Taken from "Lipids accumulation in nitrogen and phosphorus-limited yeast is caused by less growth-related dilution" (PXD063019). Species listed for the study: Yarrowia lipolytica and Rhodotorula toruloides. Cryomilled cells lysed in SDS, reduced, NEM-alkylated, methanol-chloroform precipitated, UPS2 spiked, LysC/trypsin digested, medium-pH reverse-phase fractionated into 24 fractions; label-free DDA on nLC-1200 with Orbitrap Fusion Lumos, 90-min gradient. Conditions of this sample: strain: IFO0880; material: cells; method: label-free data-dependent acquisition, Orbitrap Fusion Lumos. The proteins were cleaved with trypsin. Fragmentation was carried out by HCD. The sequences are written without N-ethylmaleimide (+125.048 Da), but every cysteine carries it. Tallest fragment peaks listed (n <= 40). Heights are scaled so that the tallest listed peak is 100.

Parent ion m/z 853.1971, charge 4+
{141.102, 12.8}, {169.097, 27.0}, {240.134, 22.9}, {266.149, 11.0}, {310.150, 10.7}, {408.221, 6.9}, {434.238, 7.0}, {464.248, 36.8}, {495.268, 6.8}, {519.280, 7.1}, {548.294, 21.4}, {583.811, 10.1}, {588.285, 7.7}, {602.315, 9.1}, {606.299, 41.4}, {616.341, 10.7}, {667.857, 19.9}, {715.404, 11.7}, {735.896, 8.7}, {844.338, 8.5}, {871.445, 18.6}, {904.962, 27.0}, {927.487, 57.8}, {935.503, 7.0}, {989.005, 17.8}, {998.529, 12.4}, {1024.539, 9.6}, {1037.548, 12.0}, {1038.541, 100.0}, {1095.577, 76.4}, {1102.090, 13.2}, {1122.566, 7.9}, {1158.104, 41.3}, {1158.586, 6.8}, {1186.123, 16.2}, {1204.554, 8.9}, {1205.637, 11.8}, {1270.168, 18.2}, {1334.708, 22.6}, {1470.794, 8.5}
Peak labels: 616.341 (y5) | 715.404 (y6 +V) | 927.487 (y8 +PD) | 464.248 (y8++) | 998.529 (y9 +A) | 1095.577 (y10 +P) | 548.294 (y10++) | 583.811 (y11++ +A) | 1334.708 (y13 +PA) | 667.857 (y13++) | 1102.090 (y22++) | 1186.123 (y24++ +PA) | 1270.168 (y26++ +PA) | 935.503 (y29+++ +PPA) | 310.150 (b3 +HAT) | 606.299 (b6 +PAQ) | 871.445 (b9 +PPA) | 904.962 (b19++) | 989.005 (b21++ +PA) | 1038.541 (b22++ +V) | 1158.104 (b25++ +PAA) | 588.285 (b6-H2O) | 141.102 (internal-PA-CO) | 169.097 (internal-PA) | 240.134 (internal-APA) | 266.149 (internal-PPA) | 408.221 (internal-PAAPA) | 434.238 (internal-PPAPA)
Suggested sequence: HATPAQPPAPAPAPPAHAQPAVPAAPAPDVAEQLR
Conf.: probable
Molecular formula: C153H237N45O44; Calculated monoisotopic mass: 3408.7691 Da; Precursor mass error: -2.9 ppm; Share of listed intensity explained: 87%; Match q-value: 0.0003; Residues the ladder does not order: H1-T3, P4-Q6, P7-A9, P10-A11, P12-A13, P14-Q19, P20-A21, P23-A24, P28-D29, A31-R35